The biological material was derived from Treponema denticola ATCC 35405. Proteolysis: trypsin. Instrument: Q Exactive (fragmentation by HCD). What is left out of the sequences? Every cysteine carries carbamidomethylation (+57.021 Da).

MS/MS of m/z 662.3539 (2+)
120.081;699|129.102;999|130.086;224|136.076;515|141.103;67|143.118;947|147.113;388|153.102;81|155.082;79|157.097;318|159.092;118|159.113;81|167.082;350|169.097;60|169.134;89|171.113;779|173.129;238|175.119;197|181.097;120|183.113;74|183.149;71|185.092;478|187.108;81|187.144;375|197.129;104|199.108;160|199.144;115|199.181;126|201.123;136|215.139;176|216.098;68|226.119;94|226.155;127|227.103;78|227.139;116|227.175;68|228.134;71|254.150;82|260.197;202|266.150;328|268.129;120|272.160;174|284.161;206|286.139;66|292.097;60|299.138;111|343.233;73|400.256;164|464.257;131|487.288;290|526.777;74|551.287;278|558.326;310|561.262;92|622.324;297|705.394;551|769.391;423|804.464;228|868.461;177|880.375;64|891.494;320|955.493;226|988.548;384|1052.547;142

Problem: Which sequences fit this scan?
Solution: GLTPSVFASGM[Oxidation]LK (0.99)

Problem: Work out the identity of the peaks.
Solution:
120.081  imm(F)
129.102  y1-H2O
130.086  y1-NH3
143.118  a2
147.113  y1
153.102  b2-H2O
171.113  b2
216.098  internal-ASG
254.150  b3-H2O
260.197  y2
266.150  internal-PSV-H2O
268.129  internal-TPS-H2O
272.160  b3
284.161  internal-PSV
286.139  internal-TPS
292.097  internal-SGM[Oxidation]
343.233  y3-CH4SO
400.256  y4-CH4SO
464.257  y4
487.288  y5-CH4SO
526.777  y10++
551.287  y5
558.326  y6-CH4SO
622.324  y6
705.394  y7-CH4SO
769.391  y7
804.464  y8-CH4SO
868.461  y8
891.494  y9-CH4SO
955.493  y9
988.548  y10-CH4SO
1052.547  y10

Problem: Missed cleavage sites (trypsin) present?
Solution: No, none.

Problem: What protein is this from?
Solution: ABC transporter, permease protein, putative (TDE_1851, Q73LL1), residues 112 to 124.